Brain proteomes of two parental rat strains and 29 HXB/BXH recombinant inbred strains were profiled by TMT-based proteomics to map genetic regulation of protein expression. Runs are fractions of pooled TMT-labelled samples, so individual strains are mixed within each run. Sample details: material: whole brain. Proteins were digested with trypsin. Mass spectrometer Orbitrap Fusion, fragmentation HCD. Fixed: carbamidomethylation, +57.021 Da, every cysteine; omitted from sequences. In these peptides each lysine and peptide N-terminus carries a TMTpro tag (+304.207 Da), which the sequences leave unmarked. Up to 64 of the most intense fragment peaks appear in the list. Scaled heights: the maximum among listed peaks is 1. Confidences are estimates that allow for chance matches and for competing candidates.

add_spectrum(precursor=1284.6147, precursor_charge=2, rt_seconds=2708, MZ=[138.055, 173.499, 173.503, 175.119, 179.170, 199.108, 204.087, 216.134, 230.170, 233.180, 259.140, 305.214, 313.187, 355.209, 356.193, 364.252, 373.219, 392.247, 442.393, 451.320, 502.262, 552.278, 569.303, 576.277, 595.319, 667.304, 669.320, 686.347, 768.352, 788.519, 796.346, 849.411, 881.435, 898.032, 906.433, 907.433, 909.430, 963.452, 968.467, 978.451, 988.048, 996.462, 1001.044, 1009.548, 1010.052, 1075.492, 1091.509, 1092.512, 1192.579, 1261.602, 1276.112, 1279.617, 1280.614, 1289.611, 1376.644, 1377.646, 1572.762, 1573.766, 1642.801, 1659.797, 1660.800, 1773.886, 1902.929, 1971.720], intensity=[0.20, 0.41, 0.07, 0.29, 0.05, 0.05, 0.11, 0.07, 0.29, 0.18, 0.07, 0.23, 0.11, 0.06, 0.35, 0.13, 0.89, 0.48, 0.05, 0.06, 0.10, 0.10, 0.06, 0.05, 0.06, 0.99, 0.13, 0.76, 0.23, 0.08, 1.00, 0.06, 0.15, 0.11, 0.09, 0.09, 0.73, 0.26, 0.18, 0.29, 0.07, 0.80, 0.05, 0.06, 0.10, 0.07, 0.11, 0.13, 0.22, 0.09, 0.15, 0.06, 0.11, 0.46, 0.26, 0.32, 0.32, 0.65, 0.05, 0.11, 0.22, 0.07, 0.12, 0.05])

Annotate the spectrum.
175.119 y1 | 199.108 internal PT | 259.140 y2-NH3 | 305.214 whole tag | 355.209 y3-H2O | 356.193 y3-NH3 | 364.252 a1 | 373.219 y3 | 392.247 b1 | 502.262 y4 | 552.278 b2 | 667.304 b3 | 669.320 y6-NH3 | 686.347 y6 | 768.352 a4 | 796.346 b4 | 849.411 y7 | 881.435 a5 | 906.433 y8 | 907.433 y8 M+1 | 909.430 b5 | 963.452 y9 | 968.467 a6 | 978.451 b6-H2O | 996.462 b6 | 1091.509 y10 | 1092.512 y10 M+1 | 1192.579 b8 | 1261.602 b9-H2O | 1276.112 prec-NH3²⁺ | 1279.617 b9 | 1289.611 y12 | 1572.762 y15 | 1659.797 y16 | 1660.800 y16 M+1

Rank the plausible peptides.
1. SCDELSPVSPTQGGYPSEPTR (confidence 99%)